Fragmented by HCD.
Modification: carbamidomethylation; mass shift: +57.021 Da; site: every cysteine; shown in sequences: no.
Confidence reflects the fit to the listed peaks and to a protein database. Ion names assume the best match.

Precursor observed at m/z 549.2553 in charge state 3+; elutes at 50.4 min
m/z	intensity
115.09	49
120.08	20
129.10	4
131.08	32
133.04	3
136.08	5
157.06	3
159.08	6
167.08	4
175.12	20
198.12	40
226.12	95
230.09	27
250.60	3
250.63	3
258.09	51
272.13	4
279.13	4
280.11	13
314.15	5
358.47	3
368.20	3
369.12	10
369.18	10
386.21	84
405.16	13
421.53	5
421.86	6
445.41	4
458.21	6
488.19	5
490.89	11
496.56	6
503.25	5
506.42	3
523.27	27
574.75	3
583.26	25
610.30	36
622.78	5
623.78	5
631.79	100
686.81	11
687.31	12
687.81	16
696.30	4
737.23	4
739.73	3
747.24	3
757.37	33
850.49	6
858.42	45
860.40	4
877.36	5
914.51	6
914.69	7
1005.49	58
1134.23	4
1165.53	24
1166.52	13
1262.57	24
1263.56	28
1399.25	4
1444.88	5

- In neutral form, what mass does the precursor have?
  It comes to 1644.744 Da, via (m/z − 1.00728) × 3.

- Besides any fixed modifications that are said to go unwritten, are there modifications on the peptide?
  The answer is no.

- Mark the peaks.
  175.12 y1 +R; 386.21 y3 +PN; 523.27 y4 +H; 610.30 y5 +S; 757.37 y6 +F; 858.42 y7 +T; 1005.49 y8 +F; 503.25 y8 2+; 1165.53 y9 +C; 583.26 y9 2+; 1262.57 y10 +P; 631.79 y10 2+; 496.56 y12 3+ +PQ; 159.08 b2 +SA; 272.13 y2-NH3; 369.18 y3-NH3; 574.75 y9-NH3 2+; 622.78 y10-H2O 2+; 686.81 y11-H2O 2+; 687.31 y11-NH3 2+; 131.08 a2; 198.12 PQ-CO internal; 226.12 PQ internal; 230.09 PC-CO internal; 258.09 PC internal; 405.16 PCF internal; 120.08 imm(F); 133.04 imm(C(cam)); 687.81 y11-NH3 2+ 13C

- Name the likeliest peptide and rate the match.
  {"SAPQPCFTFSHPNR": "confident, 99%"}